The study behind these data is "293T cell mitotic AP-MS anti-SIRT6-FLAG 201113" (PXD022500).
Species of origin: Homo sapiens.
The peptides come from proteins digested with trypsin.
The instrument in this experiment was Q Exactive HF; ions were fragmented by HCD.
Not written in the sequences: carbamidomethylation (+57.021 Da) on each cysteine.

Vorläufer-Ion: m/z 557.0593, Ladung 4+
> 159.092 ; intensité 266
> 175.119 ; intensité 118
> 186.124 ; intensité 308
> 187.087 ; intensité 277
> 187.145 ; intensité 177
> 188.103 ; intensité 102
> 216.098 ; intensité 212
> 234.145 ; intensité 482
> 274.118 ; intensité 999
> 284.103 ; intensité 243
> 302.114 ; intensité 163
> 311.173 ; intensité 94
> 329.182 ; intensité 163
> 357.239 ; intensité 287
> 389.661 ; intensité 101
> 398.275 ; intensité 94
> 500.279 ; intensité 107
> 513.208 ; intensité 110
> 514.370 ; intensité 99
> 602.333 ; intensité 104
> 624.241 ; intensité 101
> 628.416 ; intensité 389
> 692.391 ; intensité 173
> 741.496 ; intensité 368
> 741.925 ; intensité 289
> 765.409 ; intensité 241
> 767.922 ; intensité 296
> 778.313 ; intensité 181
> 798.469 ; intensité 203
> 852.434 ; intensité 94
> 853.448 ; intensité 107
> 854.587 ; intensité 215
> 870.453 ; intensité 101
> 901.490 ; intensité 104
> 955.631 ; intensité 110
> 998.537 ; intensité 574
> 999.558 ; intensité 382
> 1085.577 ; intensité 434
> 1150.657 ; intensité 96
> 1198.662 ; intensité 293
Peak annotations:
234.15 y2
901.49 y7
998.54 y8
1085.58 y9
1198.66 y10
692.39 y12^2
741.93 y13^2
798.47 y14^2
302.11 b2
284.10 b2-18
274.12 a2
186.12 internal GK
188.10 internal NT-28
216.10 internal NT
311.17 internal NTL-18
329.18 internal NTL
398.28 internal IVGK
765.41 internal PWIRPD
159.09 Imm-W
First choice: DWNTLIVGKLSPWIRPDSK
Certainty: 99%
Modified residues: none
Molecular formula: C103H161N27O28
Mass error: +3.4 ppm
Bond coverage: 9 of 18
Taxon: Homo sapiens